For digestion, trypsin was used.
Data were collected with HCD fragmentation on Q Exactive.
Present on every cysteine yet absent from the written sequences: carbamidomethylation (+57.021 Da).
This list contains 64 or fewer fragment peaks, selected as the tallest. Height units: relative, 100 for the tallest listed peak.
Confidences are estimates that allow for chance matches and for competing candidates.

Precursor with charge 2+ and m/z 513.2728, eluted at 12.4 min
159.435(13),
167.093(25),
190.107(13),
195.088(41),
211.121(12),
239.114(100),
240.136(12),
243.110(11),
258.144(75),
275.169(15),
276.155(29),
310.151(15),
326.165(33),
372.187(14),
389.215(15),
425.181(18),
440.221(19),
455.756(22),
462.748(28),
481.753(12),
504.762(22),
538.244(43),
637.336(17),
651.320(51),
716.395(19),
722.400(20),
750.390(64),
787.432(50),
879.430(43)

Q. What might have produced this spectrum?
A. THADIVNQK, probability 99%

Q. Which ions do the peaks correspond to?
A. [(211.121, "a2"), (239.114, "b2"), (243.110, "int. NQ"), (258.144, "y2-NH3"), (275.169, "y2"), (310.151, "b3"), (372.187, "y3-NH3"), (389.215, "y3"), (425.181, "b4"), (440.221, "b8++"), (462.748, "y8++"), (504.762, "p-NH3++"), (637.336, "b6"), (716.395, "y6"), (787.432, "y7"), (879.430, "b8")]

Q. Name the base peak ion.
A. m/z 239.114 corresponds to b2, i.e. the first 2 residues (TH), charge 1+.

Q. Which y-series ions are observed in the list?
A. y2, y3, y6, y7 and y8.

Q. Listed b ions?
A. b2, b3, b4, b6 and b8.